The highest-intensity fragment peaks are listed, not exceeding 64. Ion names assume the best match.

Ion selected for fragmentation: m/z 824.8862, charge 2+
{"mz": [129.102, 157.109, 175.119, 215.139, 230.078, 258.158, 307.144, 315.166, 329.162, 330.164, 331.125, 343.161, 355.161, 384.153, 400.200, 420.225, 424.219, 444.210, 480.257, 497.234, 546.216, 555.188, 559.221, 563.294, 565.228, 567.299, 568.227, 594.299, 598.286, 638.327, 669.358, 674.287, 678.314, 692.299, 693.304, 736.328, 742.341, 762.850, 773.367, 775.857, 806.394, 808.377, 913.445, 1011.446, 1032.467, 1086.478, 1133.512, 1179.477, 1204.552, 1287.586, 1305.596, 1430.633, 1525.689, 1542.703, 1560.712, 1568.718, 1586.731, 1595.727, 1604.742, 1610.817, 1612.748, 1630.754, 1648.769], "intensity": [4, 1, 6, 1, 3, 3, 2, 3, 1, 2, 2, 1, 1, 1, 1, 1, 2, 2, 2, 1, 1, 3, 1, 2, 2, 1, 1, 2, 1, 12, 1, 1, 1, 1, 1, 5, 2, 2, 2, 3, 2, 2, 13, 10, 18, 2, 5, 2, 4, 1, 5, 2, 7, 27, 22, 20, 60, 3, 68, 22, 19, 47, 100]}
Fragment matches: nothing assigned
Call: unidentified
Measured neutral mass: 1647.758 Da

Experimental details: Species sampled: Candidatus Nitrosocaldus cavascurensis. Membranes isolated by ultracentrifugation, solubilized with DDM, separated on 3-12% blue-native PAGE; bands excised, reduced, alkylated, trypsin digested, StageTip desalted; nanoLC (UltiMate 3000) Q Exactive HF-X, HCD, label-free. The sample: material: cell membrane fraction; medium: freshwater medium with 1 mM ammonium chloride and 1 mM pyruvate; setting: bioreactor batch culture at 68 °C, pH 7.0; extract: n-dodecyl-beta-D-maltoside solubilized membrane proteins, blue-native PAGE gel bands. Protease used: trypsin. Fragment m/z values are singly charged equivalents where a charge could be assigned, and as recorded otherwise.